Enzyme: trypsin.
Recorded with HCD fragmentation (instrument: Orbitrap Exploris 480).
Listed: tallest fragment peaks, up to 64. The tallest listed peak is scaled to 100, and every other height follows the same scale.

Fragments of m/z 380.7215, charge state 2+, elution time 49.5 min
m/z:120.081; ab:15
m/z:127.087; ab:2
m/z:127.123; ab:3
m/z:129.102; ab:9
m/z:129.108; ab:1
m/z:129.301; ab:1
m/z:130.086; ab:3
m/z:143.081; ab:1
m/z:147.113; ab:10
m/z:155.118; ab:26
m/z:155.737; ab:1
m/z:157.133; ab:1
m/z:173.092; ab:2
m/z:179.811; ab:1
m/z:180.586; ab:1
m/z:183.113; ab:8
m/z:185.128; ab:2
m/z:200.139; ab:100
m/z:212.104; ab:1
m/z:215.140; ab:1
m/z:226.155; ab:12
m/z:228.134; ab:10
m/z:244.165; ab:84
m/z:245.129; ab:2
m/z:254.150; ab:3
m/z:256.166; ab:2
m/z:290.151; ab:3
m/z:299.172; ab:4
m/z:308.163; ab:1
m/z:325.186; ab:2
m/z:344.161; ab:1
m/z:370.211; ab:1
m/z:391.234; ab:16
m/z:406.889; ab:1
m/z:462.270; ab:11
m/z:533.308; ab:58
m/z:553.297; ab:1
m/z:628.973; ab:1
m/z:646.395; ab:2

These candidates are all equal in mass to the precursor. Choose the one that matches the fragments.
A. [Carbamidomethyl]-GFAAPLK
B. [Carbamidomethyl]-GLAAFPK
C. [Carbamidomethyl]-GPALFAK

Chosen: B ([Carbamidomethyl]-GLAAFPK). Counting the matched b and y ions gives 2 for A, 9 for B and 3 for C.

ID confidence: very likely, 85%
Identified fragments: [(120.08, "imm. F"), (129.10, "y1-18"), (130.09, "y1-17"), (143.08, "int. AA"), (147.11, "y1"), (157.13, "int. LA-28"), (185.13, "int. LA"), (200.14, "a2"), (226.16, "y2-18"), (228.13, "b2"), (244.17, "y2"), (245.13, "int. FP"), (256.17, "int. LAA"), (290.15, "int. AAF"), (299.17, "b3"), (370.21, "b4"), (391.23, "y3"), (462.27, "y4"), (533.31, "y5"), (646.40, "y6")]